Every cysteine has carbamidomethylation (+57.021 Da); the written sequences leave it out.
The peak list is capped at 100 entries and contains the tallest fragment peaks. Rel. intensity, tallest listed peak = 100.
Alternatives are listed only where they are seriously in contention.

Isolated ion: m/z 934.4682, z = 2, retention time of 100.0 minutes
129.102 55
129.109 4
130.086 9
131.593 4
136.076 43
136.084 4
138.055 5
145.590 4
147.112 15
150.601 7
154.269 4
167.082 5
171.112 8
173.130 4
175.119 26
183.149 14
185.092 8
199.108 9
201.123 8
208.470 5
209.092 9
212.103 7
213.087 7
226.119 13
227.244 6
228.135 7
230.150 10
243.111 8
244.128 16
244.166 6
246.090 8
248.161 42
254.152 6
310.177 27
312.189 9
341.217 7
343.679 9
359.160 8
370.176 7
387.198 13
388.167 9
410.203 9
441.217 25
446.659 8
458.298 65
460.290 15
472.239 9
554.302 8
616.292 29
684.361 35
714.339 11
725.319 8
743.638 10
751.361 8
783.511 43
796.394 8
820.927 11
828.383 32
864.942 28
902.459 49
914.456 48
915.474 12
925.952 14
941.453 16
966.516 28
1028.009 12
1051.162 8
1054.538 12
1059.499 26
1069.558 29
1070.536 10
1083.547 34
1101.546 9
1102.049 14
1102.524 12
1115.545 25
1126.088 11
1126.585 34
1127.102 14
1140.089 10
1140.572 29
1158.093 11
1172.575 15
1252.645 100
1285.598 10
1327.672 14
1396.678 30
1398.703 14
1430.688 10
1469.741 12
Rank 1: IDKDGSPTLLNCLMYK - 99%
Chemical formula: C81H134N20O26S2
Precursor mass error: -0.1 ppm
Share of listed intensity explained: 31%
Backbone bonds with an ion: 10 of 15
Taxon: Mytilus edulis
Observed mass: 1866.922 Da
Stretches of unproven order: I1-D4, G5-S6, P7-T8
Ions assigned: y1 at 147.11; y2 at 310.18; y3 at 441.22; y4 at 554.30; y5 at 714.34; y6 at 828.38; y7 at 941.45; y8 at 1054.54; y10 at 1252.65; y12 at 1396.68; b4 at 472.24; b6 at 616.29; y1-H2O at 129.10; y1-NH3 at 130.09; b8-H2O at 796.39; a2 at 201.12; precursor-NH3++ at 925.95; internal PTL at 312.19; internal LLN at 341.22; internal LNC at 388.17; Imm-Y at 136.08

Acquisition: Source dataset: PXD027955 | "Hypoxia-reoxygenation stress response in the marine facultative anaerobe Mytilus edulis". Sample from Mytilus edulis. Experimental condition: material: digestive gland mitochondria; extract: phosphoprotein enrichment; treatment: hypoxia-reoxygenation (10 min anoxia, 15 min reoxygenation). Proteins were digested with trypsin. Data acquired on Q Exactive.